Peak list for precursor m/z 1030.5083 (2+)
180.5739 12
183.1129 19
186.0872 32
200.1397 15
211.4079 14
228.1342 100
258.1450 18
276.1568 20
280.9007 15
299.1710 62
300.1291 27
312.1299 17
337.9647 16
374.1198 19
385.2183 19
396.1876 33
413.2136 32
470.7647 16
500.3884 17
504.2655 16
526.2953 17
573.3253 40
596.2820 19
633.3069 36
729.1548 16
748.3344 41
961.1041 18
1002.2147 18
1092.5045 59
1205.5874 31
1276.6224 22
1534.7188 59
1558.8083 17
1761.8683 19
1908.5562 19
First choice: INANIGNSALGSSIDEEVEK, probability 0.99
Molecular formula: C85H142N24O35; Precursor error: -2.4 ppm; Matched intensity: 69%; Backbone bonds with an ion: 11 of 19; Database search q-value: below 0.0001; Protein: Phosphomethylpyrimidine synthase (thiC, Q8KCH9); Position in protein: 188-207; Order not fixed by the main ion series: I1-N2, G6-S8, G11-I14, E17-V18, E19-K20
Labelled peaks:
  276.1568 y2
  504.2655 y4
  633.3069 y5
  748.3344 y6
  1092.5045 y10
  1205.5874 y11
  1276.6224 y12
  1534.7188 y15
  228.1342 b2
  299.1710 b3
  413.2136 b4
  526.2953 b5
  258.1450 y2-H2O
  396.1876 b4-NH3
  200.1397 a2
  385.2183 a4
  186.0872 internal-NA
  300.1291 internal-NAN
  374.1198 internal-DEE

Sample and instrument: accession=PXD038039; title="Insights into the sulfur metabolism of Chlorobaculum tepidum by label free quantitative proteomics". Source species: Chlorobaculum tepidum TLS. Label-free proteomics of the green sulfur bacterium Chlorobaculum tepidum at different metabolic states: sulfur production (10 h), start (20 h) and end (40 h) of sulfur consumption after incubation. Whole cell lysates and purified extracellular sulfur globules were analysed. Enzyme: trypsin. Note that fragmentation was by HCD.